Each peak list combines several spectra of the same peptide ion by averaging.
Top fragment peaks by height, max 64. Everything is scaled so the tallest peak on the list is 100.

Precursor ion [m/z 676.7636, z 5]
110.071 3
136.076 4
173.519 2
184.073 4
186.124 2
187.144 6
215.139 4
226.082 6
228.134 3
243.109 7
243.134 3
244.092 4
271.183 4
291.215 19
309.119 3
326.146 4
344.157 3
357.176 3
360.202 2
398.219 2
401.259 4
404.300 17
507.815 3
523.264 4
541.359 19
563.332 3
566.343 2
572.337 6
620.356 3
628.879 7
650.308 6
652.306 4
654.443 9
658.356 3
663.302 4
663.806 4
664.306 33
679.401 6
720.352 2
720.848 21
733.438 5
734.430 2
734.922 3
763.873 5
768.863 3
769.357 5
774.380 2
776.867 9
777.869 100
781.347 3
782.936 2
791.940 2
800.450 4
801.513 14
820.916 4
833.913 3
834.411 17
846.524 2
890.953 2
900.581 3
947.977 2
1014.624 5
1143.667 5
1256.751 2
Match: (+144.10)-TNYEEFRNEINIINQTLENVFLHIK(+144.10) 99%
Modified residues: an iTRAQ 4-plex tag on the N-terminus and an iTRAQ 4-plex tag on K25; Molecular formula: C147[13C]6H239N39[15N]2O45; Order not shown by the fragments: T1-N2, F6-E9
Interpreted peaks:
* 110.07 = imm. H
* 136.08 = imm. Y
* 187.14 = TL-CO internal
* 215.14 = TL internal
* 226.08 = NE-H2O internal
* 228.13 = IN internal
* 243.11 = NQ internal
* 243.13 = EI internal
* 244.09 = NE internal
* 271.18 = y3^2
* 291.22 = y1
* 326.15 = NQT-H2O internal
* 344.16 = NQT internal
* 357.18 = NEI internal
* 360.20 = b2
* 398.22 = FLH internal
* 401.26 = y5^2
* 404.30 = y2
* 507.82 = y7^2
* 523.26 = b3
* 541.36 = y3
* 563.33 = y8-H2O^2
* 572.34 = y8^2
* 628.88 = y9^2
* 652.31 = b4
* 654.44 = y4
* 664.31 = b9^2
* 679.40 = y10^2
* 720.85 = b10^2
* 734.43 = y11-H2O^2
* 734.92 = y11-NH3^2
* 768.86 = b11-H2O^2
* 769.36 = b11-NH3^2
* 777.87 = b11^2
* 781.35 = b5
* 791.94 = y12-NH3^2
* 800.45 = y12^2
* 801.51 = y5
* 834.41 = b12^2
* 890.95 = b13^2
* 900.58 = y6
* 947.98 = b14^2
* 1014.62 = y7
* 1143.67 = y8
* 1256.75 = y9

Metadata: This one is from Plasmodium falciparum. Fragmented by HCD.